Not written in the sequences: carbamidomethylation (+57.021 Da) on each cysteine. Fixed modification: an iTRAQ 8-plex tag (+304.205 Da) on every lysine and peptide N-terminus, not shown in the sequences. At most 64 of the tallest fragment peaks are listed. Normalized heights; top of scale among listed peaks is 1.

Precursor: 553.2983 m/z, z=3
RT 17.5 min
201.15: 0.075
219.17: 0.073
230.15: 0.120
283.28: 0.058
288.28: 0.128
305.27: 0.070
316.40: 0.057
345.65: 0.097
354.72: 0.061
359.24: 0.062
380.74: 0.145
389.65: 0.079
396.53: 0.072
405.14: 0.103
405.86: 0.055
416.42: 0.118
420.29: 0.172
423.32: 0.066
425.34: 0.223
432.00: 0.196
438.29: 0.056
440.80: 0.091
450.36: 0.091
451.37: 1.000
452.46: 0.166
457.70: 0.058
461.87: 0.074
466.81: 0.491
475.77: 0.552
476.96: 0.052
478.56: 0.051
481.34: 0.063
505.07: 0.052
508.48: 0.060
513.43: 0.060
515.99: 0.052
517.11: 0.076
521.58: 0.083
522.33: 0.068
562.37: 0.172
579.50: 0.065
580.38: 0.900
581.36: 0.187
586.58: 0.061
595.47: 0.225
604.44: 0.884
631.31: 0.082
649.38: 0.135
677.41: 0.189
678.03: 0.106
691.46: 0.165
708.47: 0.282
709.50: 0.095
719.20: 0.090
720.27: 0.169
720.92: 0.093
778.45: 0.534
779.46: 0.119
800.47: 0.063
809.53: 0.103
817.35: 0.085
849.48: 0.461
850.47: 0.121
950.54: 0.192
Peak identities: y(1) 451.37, y(2) 580.38, b(8)(2+) 604.44, b(6)(2+) 475.77, b(4) 778.45, b(6)-H2O(2+) 466.81, b(5) 849.48, y(3) 708.47, b(8)-H2O(2+) 595.47, b(5)(2+) 425.34, b(6) 950.54, y(2) M+1 581.36, b(1) 420.29, y(2)-H2O 562.37, y(1) M+1 452.46, y(3)-NH3 691.46, b(4)-H2O(2+) 380.74, b(3) 649.38, b(5) M+1 850.47, b(4) M+1 779.46, b(5)-H2O(2+) 416.42, y(4)(2+) 405.14, y(4) 809.53, y(3) M+1 709.50, y(5)(2+) 440.80, b(3)-H2O 631.31, b(4)(2+) 389.65, y(3)(2+) 354.72
Top candidate: DQTEATQEK (very high, 99%)
Molecular formula: C55[13C]14H116N18[15N]2O26
Calculated monoisotopic mass: 1656.8780 Da
Share of listed intensity explained: 73%
Source protein: Oxysterol-binding protein (Osbpl8, A0A0G2JXN8)
Measured neutral mass: 1656.873 Da
Stretches of unproven order: Q2-T3

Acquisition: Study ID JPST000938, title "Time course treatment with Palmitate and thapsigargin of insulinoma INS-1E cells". This one is from Rattus rattus. Sample details: material: INS-1E insulinoma cells; strain: INS-1E. Proteolysis was carried out with trypsin. The instrument in this experiment was LTQ Orbitrap Velos; ions were fragmented by CID. Expect fragment mass errors of up to 0.5 m/z.